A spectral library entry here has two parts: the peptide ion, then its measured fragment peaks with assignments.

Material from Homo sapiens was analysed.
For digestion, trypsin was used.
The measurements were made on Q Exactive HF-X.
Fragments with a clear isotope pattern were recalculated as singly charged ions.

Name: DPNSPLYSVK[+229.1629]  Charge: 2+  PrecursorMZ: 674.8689
113.071	19	?
125.071	31	?
136.076	81	Imm-Y
157.061	189	?
157.098	53	?
167.082	108	?
173.150	27	?
174.088	40	internal-NS-CO
176.160	21	?
183.150	388	internal-PL-CO
184.109	30	internal-PN-CO
185.093	425	a2
194.093	42	?
195.077	84	b2-H2O
196.061	46	?
202.083	112	internal-NS
211.145	289	internal-PL
212.104	329	internal-PN
213.088	280	b2
229.131	23	?
230.171	352	intact tag
237.088	20	?
249.160	32	?
254.114	48	?
271.141	36	?
280.167	94	internal-SPL-H2O
281.125	93	?
282.109	74	?
291.110	77	?
292.094	71	?
298.177	81	internal-SPL
299.136	217	a3
309.120	165	b3-H2O
310.104	65	b3-NH3
327.131	262	b3
351.131	50	?
351.167	59	?
369.142	112	?
374.209	59	internal-PLY
376.277	857	y1
378.142	46	?
379.126	78	?
386.168	66	a4
396.152	137	b4-H2O
397.137	68	b4-NH3
414.163	189	b4
433.246	20	?
443.230	70	?
461.241	63	internal-SPLY
468.294	22	y6^2
475.346	445	y2
476.179	27	?
489.236	21	?
493.206	28	b5-H2O
494.188	31	b5-NH3
544.367	38	y3-H2O
562.378	999	y3
707.433	41	y4-H2O
725.442	877	y4
838.527	281	y5
917.574	21	y6-H2O
935.580	649	y6
1022.612	101	y7
1136.655	39	y8
Assignment confidence: 99%